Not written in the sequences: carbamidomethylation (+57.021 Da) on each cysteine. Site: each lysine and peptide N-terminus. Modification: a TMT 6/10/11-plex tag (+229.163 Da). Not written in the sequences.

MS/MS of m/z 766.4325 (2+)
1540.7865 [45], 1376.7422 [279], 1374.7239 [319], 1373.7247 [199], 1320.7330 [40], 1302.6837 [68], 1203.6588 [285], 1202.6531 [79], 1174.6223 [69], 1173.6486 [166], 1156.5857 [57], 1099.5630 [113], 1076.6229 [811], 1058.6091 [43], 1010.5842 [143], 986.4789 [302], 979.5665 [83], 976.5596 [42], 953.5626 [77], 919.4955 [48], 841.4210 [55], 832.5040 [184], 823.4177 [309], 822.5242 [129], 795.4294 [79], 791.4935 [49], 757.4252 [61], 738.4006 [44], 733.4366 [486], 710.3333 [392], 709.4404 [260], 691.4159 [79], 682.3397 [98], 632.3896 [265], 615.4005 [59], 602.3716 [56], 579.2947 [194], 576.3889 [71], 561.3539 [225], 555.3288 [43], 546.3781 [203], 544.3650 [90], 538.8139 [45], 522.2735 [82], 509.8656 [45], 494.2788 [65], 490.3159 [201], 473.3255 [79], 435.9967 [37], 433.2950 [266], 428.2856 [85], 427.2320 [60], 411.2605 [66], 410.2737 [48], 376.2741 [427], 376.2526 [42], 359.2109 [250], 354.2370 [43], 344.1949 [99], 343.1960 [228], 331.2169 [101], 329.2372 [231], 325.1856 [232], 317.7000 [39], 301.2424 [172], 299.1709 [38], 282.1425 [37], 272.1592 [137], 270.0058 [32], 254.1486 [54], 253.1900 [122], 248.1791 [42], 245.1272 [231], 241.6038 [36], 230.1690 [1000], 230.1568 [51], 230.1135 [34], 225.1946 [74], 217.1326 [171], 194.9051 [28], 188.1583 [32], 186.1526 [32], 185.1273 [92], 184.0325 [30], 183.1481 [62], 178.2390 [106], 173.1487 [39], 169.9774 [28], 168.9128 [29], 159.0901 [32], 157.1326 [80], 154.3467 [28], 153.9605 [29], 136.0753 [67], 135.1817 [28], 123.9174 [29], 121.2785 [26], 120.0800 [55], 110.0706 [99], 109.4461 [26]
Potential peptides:
1. EYGMIYLGK (near certain, 99%)
Modifications: only the fixed ones
Molecular formula: C66[13C]8H116N12[15N]2O18S
Calculated monoisotopic mass: 1530.8522 Da
Matched intensity: 38%
Cleavages seen: 8 of 8
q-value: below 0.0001
Protein match: Staphylococcal nuclease domain-containing protein (SND1, A0ABI7WSD9)
Residues: 108-116
Organism: Felis catus
Neutral mass: 1530.850 Da
Identified fragments: {"136.0753": "immonium Y", "230.1690": "cleaved tag", "331.2169": "a_1", "359.2109": "b_1", "376.2741": "y_1", "433.2950": "y_2", "494.2788": "a_2", "522.2735": "b_2", "546.3781": "y_3", "579.2947": "b_3", "682.3397": "a_4", "709.4404": "y_4", "710.3333": "b_4", "757.4252": "parent-H2O++", "822.5242": "y_5", "823.4177": "b_5", "953.5626": "y_6", "986.4789": "b_6", "1010.5842": "y_7", "1099.5630": "b_7", "1156.5857": "b_8", "1173.6486": "y_8"}

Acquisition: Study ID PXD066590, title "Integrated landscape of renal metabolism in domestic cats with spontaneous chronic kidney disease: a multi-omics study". Organism(s): Felis catus. Conditions of this sample: material: kidney cortex. The protein sample was treated with trypsin for digestion. Acquisition instrument: Orbitrap Fusion Lumos.